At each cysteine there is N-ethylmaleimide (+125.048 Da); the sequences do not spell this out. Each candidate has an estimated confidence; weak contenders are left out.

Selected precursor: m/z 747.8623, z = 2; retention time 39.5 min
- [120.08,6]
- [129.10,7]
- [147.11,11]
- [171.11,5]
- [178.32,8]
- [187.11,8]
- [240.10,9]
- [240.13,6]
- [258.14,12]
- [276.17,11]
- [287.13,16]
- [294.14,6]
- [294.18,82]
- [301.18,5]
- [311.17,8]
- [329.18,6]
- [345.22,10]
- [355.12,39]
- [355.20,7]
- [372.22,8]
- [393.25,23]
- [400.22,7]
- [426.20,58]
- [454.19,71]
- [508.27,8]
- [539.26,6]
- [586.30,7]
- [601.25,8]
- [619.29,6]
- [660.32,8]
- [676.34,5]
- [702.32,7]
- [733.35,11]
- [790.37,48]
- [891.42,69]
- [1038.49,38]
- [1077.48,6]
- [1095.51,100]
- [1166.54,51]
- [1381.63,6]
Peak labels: y3 +VAR (345.22); y6 +SED (676.34); y7 +G (733.35); y8 +G (790.37); y9 +T (891.42); y10 +F (1038.49); y11 +G (1095.51); y12 +A (1166.54); y13++ +A (619.29); y15 +GS (1381.63); b2 +IG (171.11); b3 +S (258.14); b4 +A (329.18); b5 +A (400.22); y11-H2O++ (539.26); b3-H2O (240.13); b4-H2O (311.17); b7-H2O (586.30); a4 (301.18); a5 (372.22); int(GSAA) (287.13); imm(F) (120.08)
Putative IDs:
* IGSAAGFTGGSEDVAR [secure]
Mods: none
Elemental formula: C62H99N19O24
Mass error: -0.7 ppm
Neutral mass: 1493.710 Da

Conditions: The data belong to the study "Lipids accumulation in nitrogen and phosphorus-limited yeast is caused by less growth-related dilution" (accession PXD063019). The study's record names Yarrowia lipolytica and Rhodotorula toruloides. Sample conditions: strain: IFO0880; material: cells; method: label-free data-dependent acquisition, Orbitrap Fusion Lumos. The peptides result from digestion with trypsin. Dissociation method: HCD.